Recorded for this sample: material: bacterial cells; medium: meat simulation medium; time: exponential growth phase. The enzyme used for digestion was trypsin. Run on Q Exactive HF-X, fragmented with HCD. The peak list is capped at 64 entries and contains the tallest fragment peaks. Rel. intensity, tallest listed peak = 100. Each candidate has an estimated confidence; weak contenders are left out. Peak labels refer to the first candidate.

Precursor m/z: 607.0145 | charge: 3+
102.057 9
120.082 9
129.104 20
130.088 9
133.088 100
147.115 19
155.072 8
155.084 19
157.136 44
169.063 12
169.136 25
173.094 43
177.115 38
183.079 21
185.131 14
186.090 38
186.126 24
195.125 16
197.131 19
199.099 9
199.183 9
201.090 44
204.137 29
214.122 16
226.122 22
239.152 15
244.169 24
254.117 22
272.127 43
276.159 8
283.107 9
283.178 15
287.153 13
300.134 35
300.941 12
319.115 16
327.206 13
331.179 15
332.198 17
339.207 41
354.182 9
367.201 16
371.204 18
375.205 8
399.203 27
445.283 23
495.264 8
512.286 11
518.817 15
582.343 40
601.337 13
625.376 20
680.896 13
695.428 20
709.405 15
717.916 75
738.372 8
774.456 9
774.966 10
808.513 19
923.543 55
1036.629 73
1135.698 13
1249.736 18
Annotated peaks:
y1 +K	147.115
y2 +G	204.137
y3 +Q	332.198
y4 +L	445.283
y5 +H	582.343
y6 +L	695.428
y7 +L	808.513
y8 +D	923.543
y9 +I	1036.629
y9++	518.817
y10 +V	1135.698
y11 +N	1249.736
y11++	625.376
y13++ +GQ	717.916
y14++ +I	774.456
b2 +EA	201.090
b3 +A	272.127
y1-H2O	129.104
y1-NH3	130.088
y2-H2O	186.126
y12-NH3++	680.896
y13-NH3++	709.405
b2-H2O	183.079
b3-H2O	254.117
b4-H2O	367.201
a1	102.057
a2	173.094
prec-NH3+++	601.337
int AI-CO	157.136
int AI	185.131
int GQ	186.090
int NV	214.122
int GQN	300.134
int NVI	327.206
int GQNV	399.203
Putative peptide: EAAIGQNVIDLLHLQGK (99%)
Mods: none; Formula: C80H135N23O25; Precursor error: +11.9 ppm; Share of listed intensity explained: 64%; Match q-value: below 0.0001; Protein's organism: Leuconostoc gelidum; Precursor neutral mass: 1818.022 Da; Residues the ladder does not order: E1-A2, G5-Q6